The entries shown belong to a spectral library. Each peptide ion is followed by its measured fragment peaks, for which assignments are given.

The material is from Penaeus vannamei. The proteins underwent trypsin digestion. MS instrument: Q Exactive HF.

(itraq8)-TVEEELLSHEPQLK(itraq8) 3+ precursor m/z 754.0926
102.055[13] immonium E
110.072[100] immonium H
133.043[14]
136.076[26]
139.087[7]
141.093[14]
143.099[17]
145.100[24]
147.110[13]
157.097[8]
158.080[11]
159.091[10]
160.088[10]
161.110[7]
163.097[9]
163.111[14]
175.120[10]
183.149[8]
197.103[8] internal SH-CO
201.125[7] internal LS
201.182[45]
203.184[17]
205.190[9]
219.193[42]
221.194[18]
223.202[8]
225.098[12] internal SH
226.119[10] internal PQ
227.102[8] internal EP
253.079[28]
255.087[8]
259.093[8] internal EE
267.109[16] internal HE
305.208[22]
354.139[15] internal SHE
388.241[7]
395.259[10] y4++
406.259[10] b1
420.237[7]
446.729[8]
451.314[72] y1
505.325[9] b2
522.354[7]
528.311[8] y6++
564.400[21] y2
571.329[10]
620.353[11]
634.377[10] b3
657.862[9]
662.855[13] b9-H2O++
671.860[10] b9++
722.384[8]
724.448[7]
736.382[30] b10++
763.413[11] b4
789.513[95] y4
892.455[34] b5
918.556[10] y5
963.494[15]
978.528[10]
1005.542[29] b6
1118.624[17] b7
1187.642[19] b8-H2O
1205.652[23] b8
ID confidence: near certain

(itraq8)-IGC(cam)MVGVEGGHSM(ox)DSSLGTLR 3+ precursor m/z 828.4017
104.053[13] immonium M
110.071[100] immonium H
136.075[28]
139.086[17]
141.093[31]
143.101[23]
145.099[41]
147.109[31]
149.116[14]
157.097[28]
158.080[21]
159.103[14]
160.087[13]
163.110[18]
175.119[52] y1
201.181[61]
203.183[36]
205.190[16]
219.192[53]
221.193[30]
223.200[19]
232.139[13]
253.079[38]
305.207[41]
323.216[27]
376.241[21]
418.292[65] b1
434.253[12]
451.314[44]
475.312[15] b2
477.137[21]
496.235[94]
610.287[14] y11++
629.318[41]
635.339[26] b3
636.332[17]
659.308[18]
667.308[14] y13++
687.348[15]
696.350[17]
718.435[34]
733.420[37] y7
753.361[47]
766.385[30] b4
795.946[45]
801.401[19]
805.454[13]
807.070[30] prec-CH4SO+++
848.447[17] y8
852.426[14]
865.455[26] b5
922.468[32] b6
931.487[27]
966.471[42]
1018.513[46] y10-CH4SO
1021.543[21] b7
1065.541[26]
1082.509[17] y10
1150.574[13] b8
1194.566[33]
1264.628[16] b10
1269.610[15] y13-CH4SO
1307.648[16]
1353.688[15]
ID confidence: near certain

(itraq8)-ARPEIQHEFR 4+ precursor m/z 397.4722
101.071[3] immonium Q
102.055[4] immonium E
110.071[100] immonium H
136.075[3]
141.093[5]
143.099[8]
145.100[12]
147.110[3]
153.108[25]
156.077[9]
156.101[8]
157.096[7]
158.081[7]
158.108[13]
159.103[9]
160.088[13]
160.116[5]
161.110[5]
162.095[4]
163.111[11]
174.131[12]
175.119[10] y1
200.140[5]
201.182[13]
203.184[4]
209.103[4]
219.192[15]
220.643[9]
221.193[4]
272.171[7]
274.687[5]
305.209[16]
322.188[7] y2
323.222[4]
324.154[7]
330.209[18]
334.722[13]
352.220[4]
353.229[3]
365.728[4]
379.725[12] b4++
382.955[4]
388.246[3]
390.299[5]
418.294[51]
436.266[3] b5++
440.280[3]
444.781[3]
451.232[7] y3
451.315[23]
475.281[3]
483.268[6]
486.299[3]
500.300[6] b6++
503.383[4]
511.280[3]
515.337[3]
522.353[28]
531.379[31]
553.320[3]
566.291[5]
588.285[3] y4
622.471[5]
659.410[5]
ID confidence: near certain

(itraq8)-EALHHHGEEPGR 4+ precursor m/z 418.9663
102.055[12] immonium E
110.072[100] immonium H
112.087[11] immonium R-NH3
139.087[11]
141.093[22]
145.100[16]
147.110[8]
149.023[37]
153.108[63]
156.077[8]
157.097[22]
158.080[20]
159.104[50]
160.088[51]
161.111[17]
162.094[10]
163.098[15]
163.111[27]
175.120[53] y1
177.114[11]
187.619[6]
195.088[7]
201.182[26]
203.184[14]
219.197[16]
220.661[10]
221.192[12]
223.201[8]
275.125[12]
277.182[7]
279.191[10]
295.195[8]
297.202[9]
303.193[8]
305.210[14] whole tag
307.188[9]
310.713[15]
316.221[12]
317.171[9]
319.186[12]
320.193[25]
321.202[46]
323.221[18]
329.192[24] y3
347.219[7]
347.975[7]
368.253[9]
368.749[9]
369.254[10]
381.213[7]
400.987[9]
403.224[21]
404.237[9]
434.252[23] b1
451.317[18]
505.291[17] b2
539.281[8]
539.770[15]
559.826[7]
603.799[10]
604.302[11]
618.370[8] b3
644.300[10] y6
781.356[10] y7
ID confidence: near certain

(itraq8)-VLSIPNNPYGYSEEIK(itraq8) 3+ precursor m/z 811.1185
110.071[46]
130.065[9]
136.076[54] immonium Y
139.086[19]
141.093[16]
143.099[20]
145.099[31]
147.109[15]
149.116[18]
157.097[15]
158.081[7]
159.091[20]
159.104[9]
163.110[11]
175.119[21]
183.113[8]
201.181[45]
203.183[19]
205.190[15]
212.103[23] internal PN
214.100[29]
217.081[8] internal SE
219.192[50]
221.194[18]
223.200[12]
233.128[34] internal PY-CO
242.096[18]
253.079[75]
255.086[18]
261.123[12] internal PY
298.150[11]
305.208[33]
309.120[11]
318.144[18] internal PYG
323.217[15]
326.145[43] internal PNN
387.198[18]
404.278[48] b1
418.292[15]
451.315[100] y1
452.327[12]
453.215[10]
517.362[34] b2
521.814[18]
564.399[38] y2
570.337[7]
586.384[38] b3-H2O
587.378[8]
604.396[43] b3
689.486[11] a4
693.448[22] y3
695.364[9] y9++
695.856[8]
699.468[57] b4-H2O
717.480[76] b4
822.489[16] y4
909.520[29] y5
928.581[16] b6
942.359[9]
1025.602[11] b7-NH3
1042.617[43] b7
1072.580[10] y6
1129.603[25] y7
1389.712[10] y9
ID confidence: near certain